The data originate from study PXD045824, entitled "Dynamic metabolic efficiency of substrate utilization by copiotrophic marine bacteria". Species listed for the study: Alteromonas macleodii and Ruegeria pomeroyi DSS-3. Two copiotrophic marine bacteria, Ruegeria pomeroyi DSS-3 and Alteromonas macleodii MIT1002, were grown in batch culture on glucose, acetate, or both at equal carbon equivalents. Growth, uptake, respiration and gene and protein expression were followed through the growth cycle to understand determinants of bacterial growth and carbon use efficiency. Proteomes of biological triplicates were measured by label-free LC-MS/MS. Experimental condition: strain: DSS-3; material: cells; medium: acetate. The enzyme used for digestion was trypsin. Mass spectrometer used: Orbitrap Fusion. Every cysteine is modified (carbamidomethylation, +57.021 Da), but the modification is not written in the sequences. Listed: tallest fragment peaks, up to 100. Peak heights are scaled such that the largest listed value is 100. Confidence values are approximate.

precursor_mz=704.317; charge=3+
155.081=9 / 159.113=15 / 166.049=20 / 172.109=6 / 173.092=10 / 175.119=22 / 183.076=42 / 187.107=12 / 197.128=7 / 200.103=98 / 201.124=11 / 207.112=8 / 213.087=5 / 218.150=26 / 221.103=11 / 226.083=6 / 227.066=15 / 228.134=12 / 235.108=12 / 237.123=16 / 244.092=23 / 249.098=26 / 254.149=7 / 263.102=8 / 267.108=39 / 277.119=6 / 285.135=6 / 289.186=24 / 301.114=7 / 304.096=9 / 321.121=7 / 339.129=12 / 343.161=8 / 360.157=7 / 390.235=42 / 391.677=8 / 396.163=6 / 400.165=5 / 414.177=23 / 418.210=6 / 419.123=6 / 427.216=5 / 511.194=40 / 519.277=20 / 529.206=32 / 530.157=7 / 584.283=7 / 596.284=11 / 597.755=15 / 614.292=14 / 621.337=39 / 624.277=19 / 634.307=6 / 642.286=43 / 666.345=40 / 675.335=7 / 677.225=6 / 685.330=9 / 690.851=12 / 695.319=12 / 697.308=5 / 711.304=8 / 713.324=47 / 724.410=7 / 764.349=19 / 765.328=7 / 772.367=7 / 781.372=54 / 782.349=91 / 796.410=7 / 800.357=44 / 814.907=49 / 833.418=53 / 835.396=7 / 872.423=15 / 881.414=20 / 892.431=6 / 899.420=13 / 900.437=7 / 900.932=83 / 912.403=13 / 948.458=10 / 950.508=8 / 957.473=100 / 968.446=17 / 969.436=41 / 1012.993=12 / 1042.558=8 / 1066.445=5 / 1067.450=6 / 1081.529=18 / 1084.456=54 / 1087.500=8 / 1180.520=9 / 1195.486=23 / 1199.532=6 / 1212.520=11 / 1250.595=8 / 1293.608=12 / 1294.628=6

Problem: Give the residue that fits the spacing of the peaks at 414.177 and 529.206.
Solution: A residue mass of 115.027, that of aspartate (D), matches the observed gap of 115.029.

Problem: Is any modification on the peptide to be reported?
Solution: None.

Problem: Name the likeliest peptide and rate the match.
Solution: EHFDLASVQDGMDFETAAK
Posterior probability: 99%
Could also be: n/a

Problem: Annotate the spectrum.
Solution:
y2 218.150
y3 289.186
y4 390.235
y5 519.277
y6 666.345
y7 781.372
y9 969.436
y10 1084.456
y11 1212.520
b2 267.108
b3 414.177
b4 529.206
b5 642.286
b6 713.324
b7 800.357
b8 899.420
b11 1199.532
y2-NH3 201.124
y4-NH3²⁺ 187.107
y7-NH3 764.349
y10-H2O 1066.445
y11-NH3 1195.486
y11-H2O²⁺ 597.755
b2-H2O 249.098
b3-H2O 396.163
b4-H2O 511.194
b5-H2O 624.277
b6-H2O 695.319
b7-H2O 782.349
b7-H2O²⁺ 391.677
b8-H2O 881.414
a5 614.292
a6 685.330
a7 772.367
int(TA-H2O) 155.081
int(TA) 173.092
int(VQ) 228.134
int(FD-CO) 235.108
int(QD) 244.092
int(FD) 263.102
int(FE) 277.119
int(HF) 285.135
int(QDG) 301.114
int(DGM) 304.096
int(VQD) 343.161
int(DGMD) 419.123
y10-H2O 13C 1067.450

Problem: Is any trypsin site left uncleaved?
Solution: Zero.

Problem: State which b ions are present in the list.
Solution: b2, b3, b4, b5, b6, b7, b8 and b11.

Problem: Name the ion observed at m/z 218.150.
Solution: The ion y2 gives the peak at m/z 218.150; it corresponds to the last 2 residues (AK), charge 1+.